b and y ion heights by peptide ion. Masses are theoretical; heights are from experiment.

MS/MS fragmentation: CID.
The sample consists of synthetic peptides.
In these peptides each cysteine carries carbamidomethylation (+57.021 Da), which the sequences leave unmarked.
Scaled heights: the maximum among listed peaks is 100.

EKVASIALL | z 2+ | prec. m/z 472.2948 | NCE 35
245.186 (59) y(2)
258.145 (5) b(2)
316.223 (57) y(3)
350.205 (9) b(7)++
357.213 (9) b(3)
406.747 (91) b(8)++
428.250 (33) b(4)
429.307 (29) y(4)
515.282 (9) b(5)
516.339 (47) y(5)
587.376 (10) y(6)
628.366 (38) b(6)
686.445 (22) y(7)
699.404 (67) b(7)
812.488 (100) b(8)

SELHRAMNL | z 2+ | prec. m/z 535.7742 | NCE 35
217.082 (10) b(2)
246.145 (10) y(2)
312.167 (1) b(5)++
330.166 (2) b(3)
347.685 (4) b(6)++
371.195 (11) y(6)++
377.185 (3) y(3)
413.205 (7) b(7)++
427.737 (50) y(7)++
448.222 (4) y(4)
467.225 (11) b(4)
470.227 (100) b(8)++
492.258 (3) y(8)++
604.324 (19) y(5)
623.326 (8) b(5)
694.363 (9) b(6)
741.382 (23) y(6)
825.404 (18) b(7)
854.466 (9) y(7)
939.447 (1) b(8)

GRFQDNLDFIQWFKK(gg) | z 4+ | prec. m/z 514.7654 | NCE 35
302.646 (2) b(5)++
359.667 (7) b(6)++
361.703 (2) y(4)++
370.875 (2) y(7)+++
389.251 (3) y(2)
409.217 (3) y(8)+++
416.209 (18) b(7)++
425.732 (6) y(5)++
446.912 (5) y(9)+++
473.723 (7) b(8)++
482.274 (17) y(6)++
484.926 (3) y(10)+++
489.257 (3) b(4)
536.319 (4) y(3)
547.257 (4) b(9)++
555.808 (40) y(7)++
604.284 (11) b(5)
613.322 (100) y(8)++
667.828 (1) b(11)++
669.864 (20) y(9)++
718.327 (4) b(6)
722.398 (8) y(4)
726.885 (2) y(10)++
784.399 (2) y(11)++
850.457 (2) y(5)

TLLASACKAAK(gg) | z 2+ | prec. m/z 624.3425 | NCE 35
215.139 (29) b(2)
261.156 (55) y(1)
328.223 (26) b(3)
332.193 (25) y(2)
381.700 (4) y(6)++
399.260 (16) b(4)
403.230 (13) y(3)
423.231 (1) b(8)++
425.216 (9) y(7)++
458.750 (3) b(9)++
460.735 (8) y(8)++
486.292 (20) b(5)
494.268 (6) b(10)++
517.277 (100) y(9)++
531.325 (20) y(4)
557.329 (9) b(6)
573.819 (8) y(10)++
691.356 (52) y(5)
717.360 (6) b(7)
762.393 (43) y(6)
845.455 (8) b(8)
849.425 (86) y(7)
916.492 (30) b(9)
920.462 (65) y(8)
987.529 (96) b(10)
1033.546 (25) y(9)

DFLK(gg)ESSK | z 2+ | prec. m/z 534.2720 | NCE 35
234.145 (10) y(2)
263.103 (59) b(2)
321.177 (20) y(3)
346.682 (2) y(5)++
376.187 (20) b(3)
403.224 (84) y(6)++
417.703 (10) b(6)++
450.219 (55) y(4)
461.219 (7) b(7)++
476.759 (96) y(7)++
618.325 (20) b(4)
692.357 (100) y(5)
747.367 (11) b(5)
805.441 (67) y(6)
834.399 (13) b(6)
921.431 (9) b(7)

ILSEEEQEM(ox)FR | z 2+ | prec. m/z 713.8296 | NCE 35
227.175 (12) b(2)
314.207 (6) b(3)
322.187 (17) y(2)
443.250 (5) b(4)
469.223 (29) y(3)
492.708 (3) y(7)++
557.229 (2) y(8)++
572.293 (9) b(5)
598.265 (44) y(4)
600.745 (46) y(9)++
657.288 (26) y(10)++
701.335 (6) b(6)
726.324 (41) y(5)
829.394 (13) b(7)
855.367 (54) y(6)
958.436 (9) b(8)
984.409 (47) y(7)
1105.472 (10) b(9)
1113.452 (20) y(8)
1200.484 (100) y(9)
1252.540 (8) b(10)
1313.568 (2) y(10)

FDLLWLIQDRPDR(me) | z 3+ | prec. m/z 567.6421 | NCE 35
189.135 (2) y(1)
201.111 (2) y(3)++
263.103 (9) b(2)
279.161 (1) y(4)++
304.162 (2) y(2)
336.675 (3) y(5)++
376.187 (14) b(3)
400.704 (4) y(6)++
401.214 (1) y(3)
457.246 (18) y(7)++
489.271 (24) b(4)
513.788 (37) y(8)++
557.315 (4) y(4)
606.828 (100) y(9)++
650.856 (1) b(10)++
663.370 (45) y(10)++
672.342 (3) y(5)
675.350 (7) b(5)
699.382 (1) b(11)++
719.912 (55) y(11)++
777.425 (6) y(12)++
788.434 (5) b(6)
800.401 (4) y(6)
901.518 (1) b(7)

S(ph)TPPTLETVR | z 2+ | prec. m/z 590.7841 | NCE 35
175.119 (2) y(1)
375.235 (3) y(3)
456.761 (100) y(8)++
504.278 (4) y(4)
564.207 (1) b(5)
617.362 (2) y(5)
677.291 (1) b(6)
815.462 (4) y(7)
912.515 (2) y(8)